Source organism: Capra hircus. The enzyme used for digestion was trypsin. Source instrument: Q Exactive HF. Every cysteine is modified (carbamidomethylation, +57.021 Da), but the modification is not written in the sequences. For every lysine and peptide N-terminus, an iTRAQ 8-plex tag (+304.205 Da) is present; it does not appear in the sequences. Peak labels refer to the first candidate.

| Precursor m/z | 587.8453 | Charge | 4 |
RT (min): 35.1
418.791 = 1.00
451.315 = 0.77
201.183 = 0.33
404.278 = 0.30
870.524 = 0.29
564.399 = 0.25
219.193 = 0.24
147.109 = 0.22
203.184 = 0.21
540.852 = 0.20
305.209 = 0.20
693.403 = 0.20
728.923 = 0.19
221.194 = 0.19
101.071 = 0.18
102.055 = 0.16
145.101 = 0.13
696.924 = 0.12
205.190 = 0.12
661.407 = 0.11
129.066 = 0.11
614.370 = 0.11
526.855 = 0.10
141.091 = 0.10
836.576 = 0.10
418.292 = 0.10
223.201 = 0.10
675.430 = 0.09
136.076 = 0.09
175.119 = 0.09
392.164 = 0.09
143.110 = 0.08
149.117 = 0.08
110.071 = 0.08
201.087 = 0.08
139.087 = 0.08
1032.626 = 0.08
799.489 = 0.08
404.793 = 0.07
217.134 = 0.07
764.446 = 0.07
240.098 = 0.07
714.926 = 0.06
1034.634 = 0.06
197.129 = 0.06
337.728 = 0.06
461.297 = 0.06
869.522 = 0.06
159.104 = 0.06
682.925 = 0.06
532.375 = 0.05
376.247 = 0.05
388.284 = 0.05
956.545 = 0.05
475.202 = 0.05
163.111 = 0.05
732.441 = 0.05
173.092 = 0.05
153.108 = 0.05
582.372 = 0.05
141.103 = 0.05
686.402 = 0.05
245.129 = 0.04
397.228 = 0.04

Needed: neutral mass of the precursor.
A neutral mass of 2347.352 Da follows from (m/z − 1.00728) × 4.

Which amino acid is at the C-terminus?
Lysine [K].

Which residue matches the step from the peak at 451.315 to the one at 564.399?
Difference 113.084, in line with leucine or isoleucine (L/I) (residue mass 113.084).

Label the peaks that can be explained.
- Imm-Q, 101.071
- Imm-E, 102.055
- tag ion, 305.209
- internal PFM[Oxidation], 392.164
- b1, 404.278
- b2^2+, 418.791
- y1, 451.315
- b4^2+, 540.852
- y2, 564.399
- b5^2+, 614.370
- y3-17, 675.430
- b7^2+, 693.403
- b8^2+, 728.923
- b9^2+, 764.446
- b2, 836.576

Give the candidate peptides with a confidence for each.
#1 VKPFM[Oxidation]TGAAEQIK	confident, 99%

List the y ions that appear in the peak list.
y1 and y2.

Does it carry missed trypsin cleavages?
Zero.